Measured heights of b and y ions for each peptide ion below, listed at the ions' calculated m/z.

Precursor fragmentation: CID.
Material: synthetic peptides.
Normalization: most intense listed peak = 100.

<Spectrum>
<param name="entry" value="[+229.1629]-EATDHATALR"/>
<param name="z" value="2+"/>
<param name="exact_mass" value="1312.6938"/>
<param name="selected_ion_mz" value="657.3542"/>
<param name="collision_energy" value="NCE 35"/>
<mz_array>288.203 359.213 392.209 427.714 430.250 442.733 460.288 478.251 513.756 531.298 570.298 646.325 668.384 783.383 854.421 884.458 955.496 1026.505 1139.589</mz_array>
<intensity_array>1 11 6 6 6 3 6 9 13 7 6 90 100 8 5 6 15 4 11</intensity_array>
<ion>"y_2" "b_1" "y_7^2" "b_6^2" "b_2" "y_8^2" "y_4" "y_9^2" "b_8^2" "b_3" "b_9^2" "b_4" "y_6" "b_5" "b_6" "y_8" "y_9" "b_8" "b_9"</ion>
</Spectrum>

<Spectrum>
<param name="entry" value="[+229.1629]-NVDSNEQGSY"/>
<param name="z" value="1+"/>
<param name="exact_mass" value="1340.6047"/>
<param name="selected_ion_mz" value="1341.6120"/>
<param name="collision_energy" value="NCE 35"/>
<mz_array>443.282 558.308 645.341 759.383 888.426 998.406 1016.485 1073.506 1160.538</mz_array>
<intensity_array>12 90 13 33 73 6 100 40 66</intensity_array>
<ion>"b_2" "b_3" "b_4" "b_5" "b_6" "y_9" "b_7" "b_8" "b_9"</ion>
</Spectrum>

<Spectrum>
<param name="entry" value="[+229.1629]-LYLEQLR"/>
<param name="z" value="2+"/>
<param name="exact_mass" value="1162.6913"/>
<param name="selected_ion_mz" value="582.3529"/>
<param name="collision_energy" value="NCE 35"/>
<mz_array>175.119 288.203 343.254 416.262 506.318 545.304 619.402 658.388 748.444 821.452 876.503 989.587</mz_array>
<intensity_array>20 6 49 60 35 9 43 18 90 96 100 61</intensity_array>
<ion>"y_1" "y_2" "b_1" "y_3" "b_2" "y_4" "b_3" "y_5" "b_4" "y_6" "b_5" "b_6"</ion>
</Spectrum>

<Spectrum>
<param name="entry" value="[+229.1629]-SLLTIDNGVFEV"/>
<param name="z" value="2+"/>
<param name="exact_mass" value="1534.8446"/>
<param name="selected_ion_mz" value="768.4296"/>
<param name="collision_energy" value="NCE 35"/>
<mz_array>247.129 394.197 430.286 493.266 543.370 550.287 644.418 664.330 757.502 779.357 872.529 892.441 986.572 993.489 1043.593 1106.573 1142.662 1289.730</mz_array>
<intensity_array>3 29 3 2 21 3 17 8 36 12 11 6 11 11 8 2 100 28</intensity_array>
<ion>"y_2" "y_3" "b_2" "y_4" "b_3" "y_5" "b_4" "y_6" "b_5" "y_7" "b_6" "y_8" "b_7" "y_9" "b_8" "y_10" "b_9" "b_10"</ion>
</Spectrum>

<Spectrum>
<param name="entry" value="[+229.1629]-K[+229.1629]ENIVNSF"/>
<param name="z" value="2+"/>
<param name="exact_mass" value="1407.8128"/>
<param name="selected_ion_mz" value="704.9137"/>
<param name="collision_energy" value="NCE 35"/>
<mz_array>253.118 367.161 472.302 521.837 579.314 587.428 622.374 716.471 830.514 943.598 1042.666 1156.709</mz_array>
<intensity_array>1 4 72 100 93 8 35 7 8 17 21 3</intensity_array>
<ion>"y_2" "y_3" "b_4^2" "b_5^2" "y_5" "b_1" "b_7^2" "b_2" "b_3" "b_4" "b_5" "b_6"</ion>
</Spectrum>

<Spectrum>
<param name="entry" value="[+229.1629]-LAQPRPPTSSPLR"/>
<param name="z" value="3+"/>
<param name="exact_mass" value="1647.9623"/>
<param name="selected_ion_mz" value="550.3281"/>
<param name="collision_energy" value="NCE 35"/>
<mz_array>175.119 236.648 343.254 379.214 385.256 398.256 414.291 427.740 446.782 472.288 505.791 542.350 545.832 559.320 589.348 618.346 632.864 653.865 660.367 681.391 737.933 757.420 854.473</mz_array>
<intensity_array>10 9 12 5 12 64 9 26 5 47 19 47 7 3 10 5 59 21 5 21 100 9 50</intensity_array>
<ion>"y_1" "y_4^2" "b_1" "y_7^2" "y_3" "b_5^2" "b_2" "y_8^2" "b_6^2" "y_4" "y_9^2" "b_3" "b_8^2" "y_5" "b_9^2" "y_11^2" "b_10^2" "y_12^2" "y_6" "b_11^2" "b_12^2" "y_7" "y_8"</ion>
</Spectrum>

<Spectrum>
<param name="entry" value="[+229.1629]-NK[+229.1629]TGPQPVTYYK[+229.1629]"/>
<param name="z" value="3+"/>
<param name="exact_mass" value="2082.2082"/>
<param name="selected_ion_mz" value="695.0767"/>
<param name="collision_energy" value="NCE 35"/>
<mz_array>344.213 351.705 376.276 402.229 430.274 478.800 500.289 539.339 542.829 591.356 612.845 640.890 641.356 701.471 702.402 772.945 802.519 803.450 854.477 859.540 870.508 902.518 956.593 999.571 1084.651 1127.630 1224.683 1280.773 1281.704 1382.752</mz_array>
<intensity_array>2 3 12 6 10 4 6 26 100 10 2 47 28 2 16 10 6 45 8 6 3 7 4 48 16 1 2 1 3 1</intensity_array>
<ion>"b_1" "y_3^2" "y_1" "y_4^2" "b_4^2" "b_5^2" "y_6^2" "y_2" "b_6^2" "b_7^2" "y_8^2" "b_8^2" "y_9^2" "b_2" "y_3" "b_10^2" "b_3" "y_4" "b_11^2" "b_4" "y_11^2" "y_5" "b_5" "y_6" "b_6" "y_7" "y_8" "b_8" "y_9" "y_10"</ion>
</Spectrum>

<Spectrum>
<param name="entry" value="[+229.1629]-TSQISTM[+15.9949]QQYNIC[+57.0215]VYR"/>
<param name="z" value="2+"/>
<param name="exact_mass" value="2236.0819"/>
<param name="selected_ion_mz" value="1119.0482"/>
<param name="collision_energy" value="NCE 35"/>
<mz_array>546.308 597.281 659.393 847.472 987.472 1243.589 1578.704</mz_array>
<intensity_array>100 50 100 50 50 50 50</intensity_array>
<ion>"b_3" "y_4" "b_4" "b_6" "y_7" "y_9" "y_12"</ion>
</Spectrum>

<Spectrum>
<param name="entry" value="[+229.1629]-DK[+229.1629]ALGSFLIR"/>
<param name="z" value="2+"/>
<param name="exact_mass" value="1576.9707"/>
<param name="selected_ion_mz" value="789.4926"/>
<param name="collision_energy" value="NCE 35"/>
<mz_array>288.203 345.197 401.287 515.818 548.355 589.353 617.398 635.388 645.895 692.409 702.455 773.492 805.493 876.530 886.576 943.598 1177.698 1233.788 1290.782 1403.866</mz_array>
<intensity_array>3 9 2 3 3 14 100 5 45 12 34 17 5 5 8 3 8 11 11 22</intensity_array>
<ion>"y_2" "b_1" "y_3" "b_6^2" "y_4" "b_7^2" "y_9^2" "y_5" "b_8^2" "y_6" "b_2" "b_3" "y_7" "y_8" "b_4" "b_5" "b_7" "y_9" "b_8" "b_9"</ion>
</Spectrum>

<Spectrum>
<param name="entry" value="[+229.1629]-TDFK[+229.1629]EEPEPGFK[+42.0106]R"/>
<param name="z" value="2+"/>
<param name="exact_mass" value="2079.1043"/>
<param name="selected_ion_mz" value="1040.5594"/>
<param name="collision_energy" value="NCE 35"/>
<mz_array>331.218 345.224 446.245 492.293 549.314 593.313 604.832 646.367 717.879 744.406 766.406 775.410 794.917 817.941 868.451 872.462 875.454 950.571 953.504 1001.505 1079.614 1130.548 1208.656 1305.709 1434.752 1487.806 1634.874 1735.894 1749.901 1906.000</mz_array>
<intensity_array>1 1 18 1 1 2 2 100 4 2 4 2 2 97 4 72 9 14 15 22 29 8 56 3 49 3 12 2 3 7</intensity_array>
<ion>"b_1" "y_2" "b_2" "y_3" "y_4" "b_3" "b_6^2" "y_5" "b_8^2" "y_10^2" "b_9^2" "y_6" "b_10^2" "y_11^2" "b_11^2" "y_7" "y_12^2" "b_4" "b_12^2" "y_8" "b_5" "y_9" "b_6" "b_7" "b_8" "y_10" "y_11" "b_11" "y_12" "b_12"</ion>
</Spectrum>